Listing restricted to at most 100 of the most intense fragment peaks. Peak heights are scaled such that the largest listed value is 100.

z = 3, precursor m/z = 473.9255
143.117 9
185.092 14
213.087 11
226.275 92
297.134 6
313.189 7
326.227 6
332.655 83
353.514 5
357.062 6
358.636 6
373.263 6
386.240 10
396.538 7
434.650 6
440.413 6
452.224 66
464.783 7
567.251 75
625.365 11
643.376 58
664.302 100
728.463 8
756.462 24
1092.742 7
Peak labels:
452.224  y4
567.251  y5 +D
664.302  y6 +P
332.655  y6++
386.240  b4
643.376  b7 +LSG
756.462  b8 +L
625.365  b7-H2O
313.189  b7-H2O++
728.463  a8
185.092  int PD-CO
213.087  int PD
Suggested sequence: KSGILSGLPDGYGR [strong, 90%]
Mods: none
Formula: C62H102N18O20
Monoisotopic mass: 1418.7518 Da
Mass error: +2.0 ppm
Share of listed intensity explained: 73%
Backbone bonds with an ion: 5 of 13
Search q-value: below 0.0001
Measured neutral mass: 1418.755 Da
Order taken from the database: K1-I4, L5-G7, G11-R14

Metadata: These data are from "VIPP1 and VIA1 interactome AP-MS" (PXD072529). The study covers Synechocystis sp. PCC 6803 and Chlamydomonas reinhardtii. Experimental condition: extract: co-immunoprecipitation eluate, in-gel trypsin digest. For digestion, trypsin was used. Fragmentation | HCD.